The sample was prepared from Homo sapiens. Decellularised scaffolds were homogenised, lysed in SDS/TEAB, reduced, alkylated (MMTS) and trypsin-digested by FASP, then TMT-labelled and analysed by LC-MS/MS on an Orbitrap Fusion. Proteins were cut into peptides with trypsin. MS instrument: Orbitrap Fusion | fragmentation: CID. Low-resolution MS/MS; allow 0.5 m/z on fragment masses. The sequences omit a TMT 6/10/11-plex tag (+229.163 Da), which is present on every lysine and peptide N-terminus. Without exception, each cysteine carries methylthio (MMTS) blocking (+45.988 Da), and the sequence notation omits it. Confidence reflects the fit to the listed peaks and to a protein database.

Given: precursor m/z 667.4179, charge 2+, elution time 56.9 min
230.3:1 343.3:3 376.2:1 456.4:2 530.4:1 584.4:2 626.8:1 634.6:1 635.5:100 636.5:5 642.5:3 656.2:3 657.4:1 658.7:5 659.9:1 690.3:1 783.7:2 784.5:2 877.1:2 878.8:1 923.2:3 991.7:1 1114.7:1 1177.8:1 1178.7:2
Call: LIQNIM[Oxidation]K (high)
Modifications: oxidation on M6 | Theoretical neutral mass: 1332.8205 Da | Cleavages seen: 4 of 6 | Protein: Cysteine desulfurase (NFS1, Q9Y697) | Residues: 329-335 | Organism: Homo sapiens | Order not shown by the fragments: I5-K7
Assigned peaks:
| m/z | ion |
|---|---|
| 343.3 | b1 |
| 456.4 | b2 |
| 584.4 | b3 |
| 636.5 | y3 |
| 658.7 | parent-H2O(2+) |
| 783.7 | a5 |